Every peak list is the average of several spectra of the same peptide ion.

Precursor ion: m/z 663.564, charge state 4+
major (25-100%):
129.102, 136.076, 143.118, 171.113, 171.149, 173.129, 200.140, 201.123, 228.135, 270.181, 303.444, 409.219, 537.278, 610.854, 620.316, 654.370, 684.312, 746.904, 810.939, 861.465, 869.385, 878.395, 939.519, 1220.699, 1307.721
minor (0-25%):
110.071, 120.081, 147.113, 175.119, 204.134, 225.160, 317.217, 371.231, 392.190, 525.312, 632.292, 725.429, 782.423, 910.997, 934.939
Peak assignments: y1 175.119 | y3 409.219 | y5 537.278 | y6 684.312 | y7 2+ 392.190 | b2 228.135 | b13 2+ 878.395 | b14 2+ 934.939 | y6-CH4SO 620.316 | b13-H2O 2+ 869.385 | a2 200.140 | immonium H 110.071 | immonium F 120.081 | immonium Y 136.076
Proposed peptide: NIYDYYKQHHYETIVM[Oxidation]GASFR
Reliability: 90%
Formula: C121H171N31O35S
Backbone bonds with an ion: 7 of 20
From protein: Transaldolase A (talA, P0A867)
Order not shown by the fragments: N1-I2, Y3-T13, G17-A18, S19-F20

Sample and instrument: The sample was sourced from Escherichia coli. MS2 fragmentation method: HCD.